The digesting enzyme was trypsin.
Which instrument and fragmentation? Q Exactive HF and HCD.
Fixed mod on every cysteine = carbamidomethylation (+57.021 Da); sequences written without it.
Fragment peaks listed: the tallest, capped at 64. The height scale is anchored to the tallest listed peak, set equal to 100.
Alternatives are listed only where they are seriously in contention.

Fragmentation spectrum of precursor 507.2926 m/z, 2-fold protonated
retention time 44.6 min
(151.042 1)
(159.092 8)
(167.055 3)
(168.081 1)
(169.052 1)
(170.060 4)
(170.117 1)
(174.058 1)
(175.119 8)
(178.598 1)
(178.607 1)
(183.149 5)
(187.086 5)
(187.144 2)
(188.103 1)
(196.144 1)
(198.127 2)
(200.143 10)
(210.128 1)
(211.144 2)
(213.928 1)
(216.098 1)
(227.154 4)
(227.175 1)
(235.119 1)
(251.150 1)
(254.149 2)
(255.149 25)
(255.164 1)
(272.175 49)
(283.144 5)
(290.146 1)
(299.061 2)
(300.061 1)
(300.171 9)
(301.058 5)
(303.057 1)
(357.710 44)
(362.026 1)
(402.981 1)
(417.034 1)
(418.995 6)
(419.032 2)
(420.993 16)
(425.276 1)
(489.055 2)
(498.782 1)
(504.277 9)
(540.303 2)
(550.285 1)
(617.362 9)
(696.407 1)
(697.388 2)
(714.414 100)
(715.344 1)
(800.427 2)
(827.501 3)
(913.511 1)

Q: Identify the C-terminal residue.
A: Arginine (R).

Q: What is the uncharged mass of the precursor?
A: From (m/z − 1.00728) × 2 we get 1012.571 Da.

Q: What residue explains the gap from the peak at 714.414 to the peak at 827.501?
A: Gap 113.087: leucine or isoleucine (L/I), residue mass 113.084.

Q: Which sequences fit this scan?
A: WLPLK(hib)DR [90%]

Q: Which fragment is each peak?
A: [(159.092, "imm. W"), (175.119, "y1"), (183.149, "int LP-CO"), (211.144, "int LP"), (272.175, "a2"), (290.146, "y2"), (300.171, "b2"), (357.710, "y5 2+"), (425.276, "int PLK(hib)"), (498.782, "p-NH3 2+"), (504.277, "y3"), (540.303, "int PLK(hib)D"), (617.362, "y4"), (696.407, "y5-H2O"), (697.388, "y5-NH3"), (714.414, "y5"), (827.501, "y6")]